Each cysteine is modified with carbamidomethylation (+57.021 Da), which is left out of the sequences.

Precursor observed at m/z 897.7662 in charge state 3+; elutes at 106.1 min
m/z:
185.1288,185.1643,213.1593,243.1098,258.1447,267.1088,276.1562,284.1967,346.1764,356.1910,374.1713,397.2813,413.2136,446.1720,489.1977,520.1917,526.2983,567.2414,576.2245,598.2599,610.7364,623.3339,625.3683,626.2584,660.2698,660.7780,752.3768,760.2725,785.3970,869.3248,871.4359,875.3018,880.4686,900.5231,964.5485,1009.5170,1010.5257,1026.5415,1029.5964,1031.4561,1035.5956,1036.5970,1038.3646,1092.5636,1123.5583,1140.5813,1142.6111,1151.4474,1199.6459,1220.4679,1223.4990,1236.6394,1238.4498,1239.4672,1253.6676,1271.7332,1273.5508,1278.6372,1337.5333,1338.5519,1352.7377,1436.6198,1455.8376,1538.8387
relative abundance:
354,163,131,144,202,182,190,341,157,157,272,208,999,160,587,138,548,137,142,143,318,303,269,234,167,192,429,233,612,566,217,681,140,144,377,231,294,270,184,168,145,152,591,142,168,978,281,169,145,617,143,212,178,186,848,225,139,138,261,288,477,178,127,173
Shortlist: {"R[+0.9840]M[+15.9949]PCAEDYLSVVLNQLCVLHEK": 0.35, "other": 0.65}
Observed mass: 2690.277 Da
Peak identities: 413.2136 -> y3+ | 1140.5813 -> y9+ | 1253.6676 -> y10+ | 785.3970 -> y6+ | 526.2983 -> y4+ | 1352.7377 -> y11+ | 1026.5415 -> y8+ | 625.3683 -> y5+ | 1009.5170 -> y8-NH3+ | 1236.6394 -> y10-NH3+ | 258.1447 -> y2-H2O+ | 276.1562 -> y2+ | 1538.8387 -> y13+ | 1123.5583 -> y9-NH3+ | 356.1910 -> internal LNQ | 880.4686 -> y7-H2O+

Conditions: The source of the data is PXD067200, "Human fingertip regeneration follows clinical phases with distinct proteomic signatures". The specimen is from Homo sapiens. Proteins were subjected to digestion with trypsin. Tandem mass spectra were obtained on Q Exactive HF.